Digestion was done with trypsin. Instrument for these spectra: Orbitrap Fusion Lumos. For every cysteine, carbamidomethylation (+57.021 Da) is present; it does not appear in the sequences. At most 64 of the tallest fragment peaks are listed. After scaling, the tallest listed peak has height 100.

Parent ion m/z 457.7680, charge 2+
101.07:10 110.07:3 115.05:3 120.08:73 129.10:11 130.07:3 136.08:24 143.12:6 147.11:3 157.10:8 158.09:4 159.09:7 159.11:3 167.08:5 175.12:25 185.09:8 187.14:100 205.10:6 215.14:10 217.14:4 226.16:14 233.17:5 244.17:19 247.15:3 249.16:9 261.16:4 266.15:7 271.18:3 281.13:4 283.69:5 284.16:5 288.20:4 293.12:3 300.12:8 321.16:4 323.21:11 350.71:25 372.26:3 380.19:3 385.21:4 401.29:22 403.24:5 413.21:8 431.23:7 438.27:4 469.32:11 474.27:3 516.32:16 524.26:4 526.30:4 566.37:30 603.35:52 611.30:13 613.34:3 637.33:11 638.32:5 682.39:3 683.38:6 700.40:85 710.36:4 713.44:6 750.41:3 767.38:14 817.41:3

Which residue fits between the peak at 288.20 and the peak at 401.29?
Gap of 113.09 observed, consistent with residue mass 113.08 for leucine or isoleucine (L/I).

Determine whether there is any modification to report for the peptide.
No, none.

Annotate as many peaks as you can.
175.12: y1+ +R
288.20: y2+ +L
401.29: y3+ +L
516.32: y4+ +D
603.35: y5+ +S
700.40: y6+ +P
350.71: y6++
215.14: b2+ +TL
158.09: y1-NH3+
271.18: y2-NH3+
682.39: y6-H2O+
683.38: y6-NH3+
187.14: a2+
157.10: int PS-CO
167.08: int PS-H2O
185.09: int PS
300.12: int PSD

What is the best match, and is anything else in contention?
TLPSDLLR
Posterior probability: 0.99

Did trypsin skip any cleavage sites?
Missed cleavages: none.